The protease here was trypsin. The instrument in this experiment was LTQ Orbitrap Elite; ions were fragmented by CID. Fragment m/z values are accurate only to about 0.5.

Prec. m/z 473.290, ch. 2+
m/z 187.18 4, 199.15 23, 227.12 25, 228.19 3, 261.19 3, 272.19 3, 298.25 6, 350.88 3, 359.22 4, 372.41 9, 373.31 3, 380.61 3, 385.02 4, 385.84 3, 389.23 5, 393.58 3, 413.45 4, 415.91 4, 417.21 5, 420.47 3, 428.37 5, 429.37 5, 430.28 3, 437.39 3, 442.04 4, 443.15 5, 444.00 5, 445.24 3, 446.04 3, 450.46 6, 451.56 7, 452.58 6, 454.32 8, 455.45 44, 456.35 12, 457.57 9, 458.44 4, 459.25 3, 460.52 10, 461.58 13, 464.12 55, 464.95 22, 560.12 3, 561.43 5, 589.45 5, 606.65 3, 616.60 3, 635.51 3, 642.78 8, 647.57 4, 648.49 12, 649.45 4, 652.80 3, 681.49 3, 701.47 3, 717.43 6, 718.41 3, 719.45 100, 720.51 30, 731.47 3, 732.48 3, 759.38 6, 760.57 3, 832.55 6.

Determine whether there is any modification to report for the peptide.
The answer is no.

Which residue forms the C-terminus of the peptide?
That is arginine (R).

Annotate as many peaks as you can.
389.23 [y3], 460.52 [y4], 561.43 [y5], 648.49 [y6], 719.45 [y7], 832.55 [y8], 227.12 [b2], 298.25 [b3], 372.41 [y3-NH3], 701.47 [y7-H2O], 199.15 [a2], 464.12 [precursor-H2O(2+)], 373.31 [y3-NH3 isotope], 649.45 [y6 isotope], 720.51 [y7 isotope]

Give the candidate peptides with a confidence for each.
IIASTATIR
Chance of being right: 0.99

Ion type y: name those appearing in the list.
y3, y4, y5, y6, y7 and y8.